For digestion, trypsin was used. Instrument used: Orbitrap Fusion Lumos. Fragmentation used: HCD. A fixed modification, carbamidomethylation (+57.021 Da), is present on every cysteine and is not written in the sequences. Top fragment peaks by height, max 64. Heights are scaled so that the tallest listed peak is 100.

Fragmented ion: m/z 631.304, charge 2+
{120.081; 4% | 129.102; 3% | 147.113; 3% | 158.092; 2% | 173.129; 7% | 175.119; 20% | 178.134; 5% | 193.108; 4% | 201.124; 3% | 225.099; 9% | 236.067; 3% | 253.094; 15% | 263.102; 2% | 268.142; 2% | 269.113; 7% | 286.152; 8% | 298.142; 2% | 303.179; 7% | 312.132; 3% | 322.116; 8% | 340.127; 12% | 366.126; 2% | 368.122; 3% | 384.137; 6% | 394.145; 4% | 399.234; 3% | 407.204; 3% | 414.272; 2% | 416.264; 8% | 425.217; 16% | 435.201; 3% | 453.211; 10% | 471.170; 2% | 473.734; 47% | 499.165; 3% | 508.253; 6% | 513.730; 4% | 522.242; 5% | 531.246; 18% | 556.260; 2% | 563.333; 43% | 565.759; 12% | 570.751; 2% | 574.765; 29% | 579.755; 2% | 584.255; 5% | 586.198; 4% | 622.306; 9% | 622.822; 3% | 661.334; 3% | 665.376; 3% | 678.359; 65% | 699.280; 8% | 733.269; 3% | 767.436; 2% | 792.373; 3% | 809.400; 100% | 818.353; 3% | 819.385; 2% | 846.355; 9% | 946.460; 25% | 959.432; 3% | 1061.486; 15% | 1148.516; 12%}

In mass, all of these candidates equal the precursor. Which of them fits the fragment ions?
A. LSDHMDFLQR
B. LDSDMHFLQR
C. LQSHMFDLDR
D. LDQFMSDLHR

Option A.

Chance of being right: 99%
Peak annotations:
175.119 y1 +R
303.179 y2 +Q
416.264 y3 +L
563.333 y4 +F
678.359 y5 +D
809.400 y6 +M
946.460 y7 +H
473.734 y7²⁺
1061.486 y8 +D
531.246 y8²⁺
1148.516 y9 +S
574.765 y9²⁺
201.124 b2 +LS
453.211 b4 +DH
584.255 b5 +M
699.280 b6 +D
846.355 b7 +F
959.432 b8 +L
158.092 y1-NH3
286.152 y2-NH3
399.234 y3-NH3
661.334 y5-NH3
792.373 y6-NH3
522.242 y8-H2O²⁺
565.759 y9-H2O²⁺
298.142 b3-H2O
435.201 b4-H2O
173.129 a2
425.217 a4
556.260 a5
818.353 a7
622.306 p-H2O²⁺
225.099 int. DH-CO
253.094 int. DH
263.102 int. DF
322.116 int. SDH-H2O
340.127 int. SDH
384.137 int. DHM
394.145 int. MDF
471.170 int. SDHM
499.165 int. DHMD
120.081 F immonium